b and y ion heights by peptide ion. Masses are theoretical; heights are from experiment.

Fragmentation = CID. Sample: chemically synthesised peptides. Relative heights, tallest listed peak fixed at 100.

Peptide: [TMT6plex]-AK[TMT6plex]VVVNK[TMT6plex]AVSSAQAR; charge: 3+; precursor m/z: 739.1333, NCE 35
- mz:246.156 ab:4 <y(2)>
- mz:301.207 ab:15 <b(1)>
- mz:329.736 ab:6 <b(2)^2+>
- mz:374.215 ab:4 <y(3)>
- mz:379.270 ab:17 <b(3)^2+>
- mz:428.805 ab:29 <b(4)^2+>
- mz:445.252 ab:10 <y(4)>
- mz:478.339 ab:8 <b(5)^2+>
- mz:532.284 ab:12 <y(5)>
- mz:535.360 ab:10 <b(6)^2+>
- mz:573.843 ab:21 <y(9)^2+>
- mz:619.316 ab:42 <y(6)>
- mz:630.865 ab:27 <y(10)^2+>
- mz:658.465 ab:38 <b(2)>
- mz:680.399 ab:19 <y(11)^2+>
- mz:713.989 ab:62 <b(7)^2+>
- mz:718.384 ab:44 <y(7)>
- mz:729.933 ab:19 <y(12)^2+>
- mz:749.508 ab:56 <b(8)^2+>
- mz:757.534 ab:17 <b(3)>
- mz:779.467 ab:21 <y(13)^2+>
- mz:789.421 ab:40 <y(8)>
- mz:799.042 ab:33 <b(9)^2+>
- mz:842.558 ab:31 <b(10)^2+>
- mz:856.602 ab:23 <b(4)>
- mz:886.074 ab:23 <b(11)^2+>
- mz:921.593 ab:33 <b(12)^2+>
- mz:955.670 ab:21 <b(5)>
- mz:958.096 ab:21 <y(14)^2+>
- mz:985.622 ab:81 <b(13)^2+>
- mz:1021.141 ab:100 <b(14)^2+>
- mz:1069.713 ab:12 <b(6)>
- mz:1146.679 ab:6 <y(9)>
- mz:1260.722 ab:12 <y(10)>
- mz:1359.791 ab:8 <y(11)>
- mz:1458.859 ab:6 <y(12)>
- mz:1557.927 ab:2 <y(13)>

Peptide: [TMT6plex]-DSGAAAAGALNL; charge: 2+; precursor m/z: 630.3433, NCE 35
- mz:246.145 ab:16 <y(2)>
- mz:345.197 ab:3 <b(1)>
- mz:359.229 ab:14 <y(3)>
- mz:430.266 ab:5 <y(4)>
- mz:487.287 ab:17 <y(5)>
- mz:489.251 ab:100 <b(3)>
- mz:558.325 ab:27 <y(6)>
- mz:560.288 ab:17 <b(4)>
- mz:700.399 ab:5 <y(8)>
- mz:702.362 ab:43 <b(6)>
- mz:771.436 ab:2 <y(9)>
- mz:773.399 ab:57 <b(7)>
- mz:830.421 ab:13 <b(8)>
- mz:901.458 ab:44 <b(9)>
- mz:915.489 ab:2 <y(11)>
- mz:1014.542 ab:46 <b(10)>

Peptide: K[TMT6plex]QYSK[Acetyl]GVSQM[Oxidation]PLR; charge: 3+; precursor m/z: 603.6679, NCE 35
- mz:175.119 ab:3 <y(1)>
- mz:288.203 ab:1 <y(2)>
- mz:325.197 ab:1 <b(3)^2+>
- mz:330.679 ab:3 <y(5)^2+>
- mz:368.713 ab:2 <b(4)^2+>
- mz:374.195 ab:6 <y(6)^2+>
- mz:385.256 ab:43 <y(3)>
- mz:423.729 ab:3 <y(7)^2+>
- mz:452.239 ab:11 <y(8)^2+>
- mz:453.766 ab:13 <b(5)^2+>
- mz:482.277 ab:18 <b(6)^2+>
- mz:486.324 ab:14 <b(2)>
- mz:532.291 ab:100 <y(4)>
- mz:537.292 ab:15 <y(9)^2+>
- mz:575.327 ab:24 <b(8)^2+>
- mz:580.808 ab:20 <y(10)^2+>
- mz:639.356 ab:22 <b(9)^2+>
- mz:649.387 ab:14 <b(3)>
- mz:660.350 ab:25 <y(5)>
- mz:662.340 ab:14 <y(11)^2+>
- mz:712.874 ab:74 <b(10)^2+>
- mz:726.369 ab:2 <y(12)^2+>
- mz:736.419 ab:7 <b(4)>
- mz:747.382 ab:55 <y(6)>
- mz:761.400 ab:4 <b(11)^2+>
- mz:817.942 ab:64 <b(12)^2+>
- mz:846.450 ab:9 <y(7)>
- mz:903.472 ab:31 <y(8)>
- mz:906.525 ab:8 <b(5)>
- mz:963.546 ab:2 <b(6)>
- mz:1062.615 ab:3 <b(7)>
- mz:1073.577 ab:3 <y(9)>

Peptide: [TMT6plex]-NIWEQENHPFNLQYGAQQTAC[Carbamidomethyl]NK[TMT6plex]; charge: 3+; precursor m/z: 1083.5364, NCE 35
- mz:344.213 ab:5 <b(1)>
- mz:376.276 ab:14 <y(1)>
- mz:457.297 ab:11 <b(2)>
- mz:475.750 ab:4 <y(6)^2+>
- mz:490.319 ab:9 <y(2)>
- mz:575.298 ab:2 <y(8)^2+>
- mz:603.809 ab:3 <y(9)^2+>
- mz:640.815 ab:18 <b(8)^2+>
- mz:643.377 ab:10 <b(3)>
- mz:650.349 ab:20 <y(3)>
- mz:685.340 ab:4 <y(10)^2+>
- mz:689.341 ab:8 <b(9)^2+>
- mz:721.386 ab:21 <y(4)>
- mz:749.370 ab:10 <y(11)^2+>
- mz:762.875 ab:9 <b(10)^2+>
- mz:772.419 ab:20 <b(4)>
- mz:805.912 ab:8 <y(12)^2+>
- mz:819.897 ab:41 <b(11)^2+>
- mz:822.434 ab:39 <y(5)>
- mz:862.933 ab:15 <y(13)^2+>
- mz:876.439 ab:45 <b(12)^2+>
- mz:900.478 ab:15 <b(5)>
- mz:936.467 ab:4 <y(14)^2+>
- mz:940.468 ab:58 <b(13)^2+>
- mz:950.493 ab:24 <y(6)>
- mz:984.994 ab:36 <y(15)^2+>
- mz:1022.000 ab:23 <b(14)^2+>
- mz:1029.520 ab:25 <b(6)>
- mz:1050.510 ab:23 <b(15)^2+>
- mz:1053.523 ab:100 <y(16)^2+>
- mz:1086.029 ab:2 <b(16)^2+>
- mz:1110.545 ab:6 <y(17)^2+>
- mz:1143.563 ab:30 <b(7)>
- mz:1149.588 ab:19 <y(8)>
- mz:1175.066 ab:3 <y(18)^2+>
- mz:1206.610 ab:55 <y(9)>
- mz:1214.088 ab:5 <b(18)^2+>
- mz:1239.095 ab:8 <y(19)^2+>
- mz:1264.611 ab:12 <b(19)^2+>
- mz:1280.622 ab:56 <b(8)>
- mz:1300.130 ab:2 <b(20)^2+>
- mz:1303.616 ab:4 <y(20)^2+>
- mz:1369.673 ab:29 <y(10)>
- mz:1377.675 ab:1 <b(9)>
- mz:1380.145 ab:3 <b(21)^2+>
- mz:1396.656 ab:6 <y(21)^2+>
- mz:1437.167 ab:2 <b(22)^2+>
- mz:1453.198 ab:2 <y(22)^2+>
- mz:1497.732 ab:16 <y(11)>
- mz:1524.743 ab:3 <b(10)>
- mz:1610.816 ab:6 <y(12)>
- mz:1638.786 ab:2 <b(11)>
- mz:1724.859 ab:5 <y(13)>
- mz:1751.870 ab:3 <b(12)>
- mz:1968.980 ab:6 <y(15)>

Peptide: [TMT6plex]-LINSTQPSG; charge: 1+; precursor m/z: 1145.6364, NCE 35
- mz:343.254 ab:2 <b(1)>
- mz:456.338 ab:5 <b(2)>
- mz:570.381 ab:8 <b(3)>
- mz:657.413 ab:7 <b(4)>
- mz:758.461 ab:15 <b(5)>
- mz:803.389 ab:2 <y(8)>
- mz:886.520 ab:100 <b(6)>
- mz:983.572 ab:2 <b(7)>
- mz:1070.604 ab:9 <b(8)>

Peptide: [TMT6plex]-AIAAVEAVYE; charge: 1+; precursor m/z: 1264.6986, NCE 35
- mz:414.291 ab:13 <b(2)>
- mz:485.328 ab:22 <b(3)>
- mz:556.366 ab:41 <b(4)>
- mz:655.434 ab:40 <b(5)>
- mz:784.477 ab:58 <b(6)>
- mz:851.415 ab:8 <y(8)>
- mz:855.514 ab:100 <b(7)>
- mz:954.582 ab:87 <b(8)>
- mz:1117.646 ab:13 <b(9)>

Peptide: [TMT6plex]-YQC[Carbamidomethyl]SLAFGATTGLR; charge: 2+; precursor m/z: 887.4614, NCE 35
- mz:345.224 ab:5 <y(3)>
- mz:393.234 ab:36 <b(1)>
- mz:446.272 ab:5 <y(4)>
- mz:521.292 ab:36 <b(2)>
- mz:547.320 ab:9 <y(5)>
- mz:618.357 ab:9 <y(6)>
- mz:675.378 ab:45 <y(7)>
- mz:681.323 ab:23 <b(3)>
- mz:768.355 ab:82 <b(4)>
- mz:822.447 ab:50 <y(8)>
- mz:893.484 ab:23 <y(9)>
- mz:952.476 ab:100 <b(6)>
- mz:1006.568 ab:32 <y(10)>
- mz:1093.600 ab:55 <y(11)>
- mz:1099.544 ab:59 <b(7)>
- mz:1156.566 ab:27 <b(8)>
- mz:1227.603 ab:36 <b(9)>
- mz:1253.631 ab:68 <y(12)>
- mz:1328.651 ab:14 <b(10)>
- mz:1381.689 ab:55 <y(13)>
- mz:1429.698 ab:5 <b(11)>
- mz:1486.720 ab:9 <b(12)>
- mz:1599.804 ab:23 <b(13)>

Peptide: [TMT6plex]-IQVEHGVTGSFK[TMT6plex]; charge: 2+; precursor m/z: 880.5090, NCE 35
- mz:343.254 ab:32 <b(1)>
- mz:376.276 ab:54 <y(1)>
- mz:434.260 ab:6 <y(6)^2+>
- mz:471.313 ab:49 <b(2)>
- mz:496.790 ab:1 <b(7)^2+>
- mz:523.344 ab:19 <y(2)>
- mz:531.301 ab:3 <y(8)^2+>
- mz:547.314 ab:1 <b(8)^2+>
- mz:570.381 ab:32 <b(3)>
- mz:610.376 ab:24 <y(3)>
- mz:619.341 ab:3 <b(10)^2+>
- mz:645.356 ab:3 <y(10)^2+>
- mz:667.398 ab:46 <y(4)>
- mz:692.875 ab:10 <b(11)^2+>
- mz:699.424 ab:100 <b(4)>
- mz:709.385 ab:18 <y(11)^2+>
- mz:768.445 ab:59 <y(5)>
- mz:836.483 ab:79 <b(5)>
- mz:867.514 ab:17 <y(6)>
- mz:893.504 ab:23 <b(6)>
- mz:924.535 ab:91 <y(7)>
- mz:992.573 ab:28 <b(7)>
- mz:1061.594 ab:96 <y(8)>
- mz:1093.620 ab:8 <b(8)>
- mz:1150.642 ab:6 <b(9)>
- mz:1190.637 ab:40 <y(9)>
- mz:1237.674 ab:9 <b(10)>
- mz:1289.705 ab:32 <y(10)>
- mz:1384.742 ab:24 <b(11)>
- mz:1417.764 ab:33 <y(11)>

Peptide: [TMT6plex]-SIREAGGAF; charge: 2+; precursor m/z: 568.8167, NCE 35
- mz:166.086 ab:6 <y(1)>
- mz:237.123 ab:9 <y(2)>
- mz:294.145 ab:10 <y(3)>
- mz:317.202 ab:8 <b(1)>
- mz:351.166 ab:3 <y(4)>
- mz:358.219 ab:20 <b(4)^2+>
- mz:393.737 ab:10 <b(5)^2+>
- mz:410.719 ab:2 <y(8)^2+>
- mz:422.203 ab:17 <y(5)>
- mz:430.286 ab:12 <b(2)>
- mz:450.759 ab:46 <b(7)^2+>
- mz:486.277 ab:100 <b(8)^2+>
- mz:551.246 ab:42 <y(6)>
- mz:586.387 ab:6 <b(3)>
- mz:707.347 ab:8 <y(7)>
- mz:715.430 ab:4 <b(4)>
- mz:786.467 ab:4 <b(5)>
- mz:820.431 ab:11 <y(8)>
- mz:843.489 ab:4 <b(6)>
- mz:900.510 ab:8 <b(7)>
- mz:971.547 ab:10 <b(8)>

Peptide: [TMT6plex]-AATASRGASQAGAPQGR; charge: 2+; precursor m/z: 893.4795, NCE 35
- mz:301.207 ab:13 <b(1)>
- mz:372.244 ab:11 <b(2)>
- mz:457.252 ab:7 <y(4)>
- mz:458.264 ab:6 <b(8)^2+>
- mz:473.292 ab:26 <b(3)>
- mz:528.289 ab:11 <y(5)>
- mz:544.329 ab:24 <b(4)>
- mz:565.809 ab:8 <b(10)^2+>
- mz:578.302 ab:13 <y(12)^2+>
- mz:585.310 ab:19 <y(6)>
- mz:601.328 ab:14 <b(11)^2+>
- mz:621.819 ab:9 <y(13)^2+>
- mz:629.839 ab:52 <b(12)^2+>
- mz:631.361 ab:5 <b(5)>
- mz:656.347 ab:5 <y(7)>
- mz:657.337 ab:5 <y(14)^2+>
- mz:665.357 ab:28 <b(13)^2+>
- mz:707.861 ab:22 <y(15)^2+>
- mz:713.884 ab:14 <b(14)^2+>
- mz:777.913 ab:56 <b(15)^2+>
- mz:784.406 ab:12 <y(8)>
- mz:787.462 ab:4 <b(6)>
- mz:806.424 ab:52 <b(16)^2+>
- mz:871.438 ab:100 <y(9)>
- mz:915.521 ab:6 <b(8)>
- mz:999.497 ab:38 <y(11)>
- mz:1258.670 ab:10 <b(12)>
- mz:1313.667 ab:6 <y(14)>
- mz:1329.707 ab:60 <b(13)>
- mz:1611.840 ab:26 <b(16)>